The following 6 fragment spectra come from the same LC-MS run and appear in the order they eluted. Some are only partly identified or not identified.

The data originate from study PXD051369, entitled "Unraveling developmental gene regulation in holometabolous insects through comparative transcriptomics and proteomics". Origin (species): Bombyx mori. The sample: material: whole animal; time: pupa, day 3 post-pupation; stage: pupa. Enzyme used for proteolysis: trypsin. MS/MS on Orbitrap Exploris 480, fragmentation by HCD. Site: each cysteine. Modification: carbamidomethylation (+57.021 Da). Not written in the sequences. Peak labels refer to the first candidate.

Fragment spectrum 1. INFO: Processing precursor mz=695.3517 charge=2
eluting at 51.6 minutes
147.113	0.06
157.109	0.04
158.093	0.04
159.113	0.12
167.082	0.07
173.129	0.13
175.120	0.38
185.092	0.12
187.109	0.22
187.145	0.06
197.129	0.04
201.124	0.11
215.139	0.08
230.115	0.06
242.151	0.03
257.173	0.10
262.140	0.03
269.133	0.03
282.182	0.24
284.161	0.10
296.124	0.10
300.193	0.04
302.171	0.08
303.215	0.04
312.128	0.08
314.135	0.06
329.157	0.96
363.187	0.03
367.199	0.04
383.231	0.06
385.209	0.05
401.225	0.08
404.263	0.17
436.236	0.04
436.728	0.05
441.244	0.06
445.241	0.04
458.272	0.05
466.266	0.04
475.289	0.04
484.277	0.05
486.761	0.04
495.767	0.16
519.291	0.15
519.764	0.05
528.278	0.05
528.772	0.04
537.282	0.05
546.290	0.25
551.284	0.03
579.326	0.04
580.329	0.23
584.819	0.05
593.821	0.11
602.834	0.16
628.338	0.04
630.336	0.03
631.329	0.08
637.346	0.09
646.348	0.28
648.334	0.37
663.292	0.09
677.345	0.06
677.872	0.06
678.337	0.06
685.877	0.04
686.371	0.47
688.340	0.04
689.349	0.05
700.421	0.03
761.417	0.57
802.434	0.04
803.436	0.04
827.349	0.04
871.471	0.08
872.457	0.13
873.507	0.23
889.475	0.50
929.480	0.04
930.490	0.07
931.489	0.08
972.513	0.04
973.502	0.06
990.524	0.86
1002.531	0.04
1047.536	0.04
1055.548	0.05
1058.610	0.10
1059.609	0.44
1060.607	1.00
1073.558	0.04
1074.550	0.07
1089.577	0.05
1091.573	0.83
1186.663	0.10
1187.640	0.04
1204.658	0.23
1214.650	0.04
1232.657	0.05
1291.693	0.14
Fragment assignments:
- y1, 147.113
- y4, 475.289
- y8, 873.507
- y10, 1089.577
- y11++, 593.821
- y11-H2O++, 584.819
Candidate: SDPSEPTSLVQTK picked at isotope +1
Confidence: 0.55

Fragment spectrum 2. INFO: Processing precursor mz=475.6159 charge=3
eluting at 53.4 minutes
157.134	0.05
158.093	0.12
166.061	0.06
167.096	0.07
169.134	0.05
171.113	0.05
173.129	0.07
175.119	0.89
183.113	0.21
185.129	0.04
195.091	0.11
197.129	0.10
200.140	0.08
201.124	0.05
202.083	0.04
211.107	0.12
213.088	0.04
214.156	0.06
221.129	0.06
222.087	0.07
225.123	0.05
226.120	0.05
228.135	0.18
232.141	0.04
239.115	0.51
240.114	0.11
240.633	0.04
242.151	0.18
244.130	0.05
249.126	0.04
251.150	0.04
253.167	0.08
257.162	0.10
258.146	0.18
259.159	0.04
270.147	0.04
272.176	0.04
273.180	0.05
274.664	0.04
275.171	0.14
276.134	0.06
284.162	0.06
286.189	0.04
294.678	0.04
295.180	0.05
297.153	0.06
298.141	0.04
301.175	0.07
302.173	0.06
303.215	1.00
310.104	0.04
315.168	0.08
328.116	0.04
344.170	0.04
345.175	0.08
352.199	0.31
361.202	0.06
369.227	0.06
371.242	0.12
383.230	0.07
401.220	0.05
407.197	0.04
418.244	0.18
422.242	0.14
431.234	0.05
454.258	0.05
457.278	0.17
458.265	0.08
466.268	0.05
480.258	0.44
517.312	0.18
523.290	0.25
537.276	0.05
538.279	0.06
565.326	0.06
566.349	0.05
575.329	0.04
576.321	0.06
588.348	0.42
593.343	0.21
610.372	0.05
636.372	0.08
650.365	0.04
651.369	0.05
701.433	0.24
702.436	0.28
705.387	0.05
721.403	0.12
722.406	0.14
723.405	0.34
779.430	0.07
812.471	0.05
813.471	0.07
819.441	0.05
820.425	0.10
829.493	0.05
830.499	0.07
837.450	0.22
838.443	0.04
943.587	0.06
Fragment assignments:
- y1, 175.119
- y2, 303.215
- y3, 418.244
- y4, 517.312
- y4++, 259.159
- y5, 588.348
- y5++, 294.678
- y6, 701.433
- y7, 829.493
- b2, 239.115
- b3, 352.199
- b4, 480.258
- b4++, 240.633
- b5, 593.343
- b6, 721.403
- b6++, 361.202
- y1-NH3, 158.093
- y2-NH3, 286.189
- y3-NH3, 401.220
- y7-NH3, 812.471
- b5-H2O, 575.329
- b5-NH3, 576.321
- LA-CO internal, 157.134
- AV internal, 171.113
- LA internal, 185.129
- IQ-CO internal, 214.156
- IQ internal, 242.151
- DK internal, 244.130
- HI internal, 251.150
- y5++ 13C, 295.180
- y6 13C, 702.436
- b6 13C, 722.406
- b6 13C2, 723.405
- y7-NH3 13C, 813.471
- y7 13C, 830.499
Candidate: THIQLQLAVDKR picked at isotope +3
Confidence: 0.99
Elemental formula: C62H108N20O18 | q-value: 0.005

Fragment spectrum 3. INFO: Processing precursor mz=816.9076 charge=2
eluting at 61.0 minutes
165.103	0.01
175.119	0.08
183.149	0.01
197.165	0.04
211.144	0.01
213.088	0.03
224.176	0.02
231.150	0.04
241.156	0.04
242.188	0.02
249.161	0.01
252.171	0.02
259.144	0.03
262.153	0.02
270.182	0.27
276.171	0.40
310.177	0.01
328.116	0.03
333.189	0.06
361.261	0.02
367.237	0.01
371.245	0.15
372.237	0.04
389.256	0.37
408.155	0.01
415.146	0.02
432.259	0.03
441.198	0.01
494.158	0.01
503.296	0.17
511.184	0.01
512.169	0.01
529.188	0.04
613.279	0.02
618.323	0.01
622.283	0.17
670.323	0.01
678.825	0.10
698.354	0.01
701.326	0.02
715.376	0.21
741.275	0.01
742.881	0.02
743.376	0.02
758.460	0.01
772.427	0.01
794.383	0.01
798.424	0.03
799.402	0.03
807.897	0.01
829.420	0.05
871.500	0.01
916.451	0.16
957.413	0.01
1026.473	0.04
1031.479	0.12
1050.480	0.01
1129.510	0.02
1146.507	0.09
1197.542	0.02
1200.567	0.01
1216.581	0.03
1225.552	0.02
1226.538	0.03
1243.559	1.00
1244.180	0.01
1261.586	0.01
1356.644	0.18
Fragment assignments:
- y1, 175.119
- y2, 262.153
- y3, 333.189
- y4, 432.259
- y5, 503.296
- y6, 618.323
- y7, 715.376
- y8, 829.420
- y9, 916.451
- y10, 1031.479
- y11, 1146.507
- y12, 1243.559
- y12++, 622.283
- y13, 1356.644
- y13++, 678.825
- b2, 276.171
- b3, 389.256
- b10, 1129.510
- b11, 1200.567
- y12-H2O, 1225.552
- y12-NH3, 1226.538
- y12-H2O++, 613.279
- b2-NH3, 259.144
- b3-H2O, 371.245
- b6-H2O, 698.354
- a3, 361.261
- p-NH3++, 807.897
- LP-CO internal, 183.149
- LP internal, 211.144
- PD internal, 213.088
- KL internal, 242.188
- PDD internal, 328.116
- PDDS internal, 415.146
- LPDD internal, 441.198
- PDDSN internal, 529.188
Candidate: FKLPDDSNPDAVASR picked at isotope +1
Confidence: 0.99
Elemental formula: C70H110N20O25 | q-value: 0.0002

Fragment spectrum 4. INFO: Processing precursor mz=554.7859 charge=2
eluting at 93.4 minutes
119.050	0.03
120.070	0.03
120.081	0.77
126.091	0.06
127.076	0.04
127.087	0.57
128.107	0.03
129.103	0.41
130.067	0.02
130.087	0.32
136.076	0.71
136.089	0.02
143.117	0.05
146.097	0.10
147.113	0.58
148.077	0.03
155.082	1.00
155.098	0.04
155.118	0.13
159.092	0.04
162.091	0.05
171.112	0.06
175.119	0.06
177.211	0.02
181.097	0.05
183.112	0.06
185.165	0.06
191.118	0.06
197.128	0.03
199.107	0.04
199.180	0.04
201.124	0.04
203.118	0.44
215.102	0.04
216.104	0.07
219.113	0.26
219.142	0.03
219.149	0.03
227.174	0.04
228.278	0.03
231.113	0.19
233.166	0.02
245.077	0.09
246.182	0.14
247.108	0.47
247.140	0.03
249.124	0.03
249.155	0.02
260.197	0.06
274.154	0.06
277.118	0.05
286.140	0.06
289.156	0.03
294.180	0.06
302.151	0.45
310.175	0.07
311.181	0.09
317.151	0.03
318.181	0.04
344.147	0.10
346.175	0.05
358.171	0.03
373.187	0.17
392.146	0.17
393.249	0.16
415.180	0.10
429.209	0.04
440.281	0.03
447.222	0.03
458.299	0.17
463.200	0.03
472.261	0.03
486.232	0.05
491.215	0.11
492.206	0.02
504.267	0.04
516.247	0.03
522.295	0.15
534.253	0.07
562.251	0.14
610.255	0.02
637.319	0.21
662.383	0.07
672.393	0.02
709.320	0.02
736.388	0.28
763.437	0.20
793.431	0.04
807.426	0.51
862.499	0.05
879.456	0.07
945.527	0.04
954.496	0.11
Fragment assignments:
- y1, 147.113
- y2, 246.182
- y3, 393.249
- y4, 522.295
- y5, 637.319
- y6, 736.388
- y7, 807.426
- y8, 954.496
- b2, 155.082
- b3, 302.151
- b4, 373.187
- b5, 472.261
- y1-H2O, 129.103
- y1-NH3, 130.087
- a2, 127.087
- a3, 274.154
- AV-CO internal, 143.117
- AV internal, 171.112
- FA-CO internal, 191.118
- VD internal, 215.102
- FA internal, 219.113
- DE internal, 245.077
- EF-CO internal, 249.124
- EF internal, 277.118
- AVD internal, 286.140
- FAV internal, 318.181
- VDE internal, 344.147
- DEF internal, 392.146
- AVDE internal, 415.180
- VDEF internal, 491.215
- imm F, 120.081
Candidate: [Delta:H(2)C(2)]-AGFAVDEFVK
Confidence: 0.90
Error: -2.5 ppm | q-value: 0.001

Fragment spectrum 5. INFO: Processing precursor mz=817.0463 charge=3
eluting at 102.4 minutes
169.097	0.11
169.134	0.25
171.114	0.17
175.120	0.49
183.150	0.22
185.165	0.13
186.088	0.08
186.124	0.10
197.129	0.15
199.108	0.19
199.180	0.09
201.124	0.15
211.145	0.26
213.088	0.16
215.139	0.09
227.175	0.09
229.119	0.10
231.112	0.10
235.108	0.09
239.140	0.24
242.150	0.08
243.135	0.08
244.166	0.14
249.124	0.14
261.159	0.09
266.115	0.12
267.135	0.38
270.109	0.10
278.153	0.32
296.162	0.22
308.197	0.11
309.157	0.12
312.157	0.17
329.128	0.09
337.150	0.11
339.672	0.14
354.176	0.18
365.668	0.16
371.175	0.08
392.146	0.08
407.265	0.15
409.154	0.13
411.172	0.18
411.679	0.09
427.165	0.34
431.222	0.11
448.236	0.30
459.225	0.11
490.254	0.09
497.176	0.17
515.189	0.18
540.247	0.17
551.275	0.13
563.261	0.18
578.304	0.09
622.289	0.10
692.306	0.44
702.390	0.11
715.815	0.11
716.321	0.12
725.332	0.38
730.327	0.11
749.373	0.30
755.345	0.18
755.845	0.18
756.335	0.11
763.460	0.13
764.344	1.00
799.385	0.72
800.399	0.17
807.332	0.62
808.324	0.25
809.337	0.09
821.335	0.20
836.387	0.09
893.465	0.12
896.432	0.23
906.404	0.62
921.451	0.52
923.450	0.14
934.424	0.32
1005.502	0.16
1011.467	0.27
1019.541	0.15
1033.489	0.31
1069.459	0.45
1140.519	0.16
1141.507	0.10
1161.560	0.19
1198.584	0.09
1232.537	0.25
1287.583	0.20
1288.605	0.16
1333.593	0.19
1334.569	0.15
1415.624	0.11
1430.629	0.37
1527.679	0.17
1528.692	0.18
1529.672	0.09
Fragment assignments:
- y1, 175.120
- y3, 448.236
- y4, 563.261
- y5, 692.306
- y6, 807.332
- y7, 906.404
- y8, 1069.459
- y9, 1232.537
- y10, 1333.593
- y11, 1430.629
- y11++, 715.815
- y12, 1527.679
- y12++, 764.344
- b5, 515.189
- b7, 725.332
- b9, 921.451
- y12-H2O++, 755.345
- b3-H2O, 266.115
- b4-H2O, 337.150
- b5-H2O, 497.176
- b12-H2O, 1198.584
- PPT-H2O internal, 278.153
- PPT internal, 296.162
- PLP internal, 308.197
- PAC internal, 329.128
- CPL internal, 371.175
- PLPV internal, 407.265
- PPTY internal, 459.225
- PPTYY internal, 622.289
- y11++ 13C, 716.321
- y12-H2O++ 13C, 755.845
- y12 13C, 1528.692
Candidate: EGPACPLPVPPTYYVDEDCLR picked at isotope +1
Confidence: 0.99
Elemental formula: C108H162N26O35S2 | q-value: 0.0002

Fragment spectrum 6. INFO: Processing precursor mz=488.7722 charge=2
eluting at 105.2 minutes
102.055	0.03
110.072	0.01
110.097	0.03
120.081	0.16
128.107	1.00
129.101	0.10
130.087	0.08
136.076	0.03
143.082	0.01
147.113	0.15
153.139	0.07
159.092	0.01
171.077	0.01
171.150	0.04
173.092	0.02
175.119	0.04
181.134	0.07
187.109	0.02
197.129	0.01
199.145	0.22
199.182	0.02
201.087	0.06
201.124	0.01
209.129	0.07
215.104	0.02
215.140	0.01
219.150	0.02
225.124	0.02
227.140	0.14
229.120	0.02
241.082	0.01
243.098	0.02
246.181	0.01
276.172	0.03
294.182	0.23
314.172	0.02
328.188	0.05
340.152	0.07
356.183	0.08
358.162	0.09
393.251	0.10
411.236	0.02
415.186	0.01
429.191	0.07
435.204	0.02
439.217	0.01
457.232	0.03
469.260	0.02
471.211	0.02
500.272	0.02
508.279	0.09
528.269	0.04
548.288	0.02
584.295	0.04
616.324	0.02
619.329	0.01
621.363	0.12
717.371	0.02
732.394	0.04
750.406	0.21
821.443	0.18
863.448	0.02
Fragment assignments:
- y1, 147.113
- y2, 294.182
- y3, 393.251
- y4, 508.279
- y5, 621.363
- y6, 750.406
- y7, 821.443
- b2, 227.140
- b3, 356.183
- b5, 584.295
- y1-H2O, 129.101
- y1-NH3, 130.087
- y2-H2O, 276.172
- y6-H2O, 732.394
- b2-H2O, 209.129
- a1, 128.107
- a2, 199.145
- a3, 328.188
- AE-CO internal, 173.092
- DV-CO internal, 187.109
- AE internal, 201.087
- LD-CO internal, 201.124
- DV internal, 215.104
- LD internal, 229.120
- AEL internal, 314.172
- ELD-H2O internal, 340.152
- ELD internal, 358.162
- ELDV internal, 457.232
- imm E, 102.055
- imm F, 120.081
Candidate: [Acetyl]-LAELDVFK
Confidence: 0.85
Elemental formula: C46H73N9O14 | Error: +2.2 ppm | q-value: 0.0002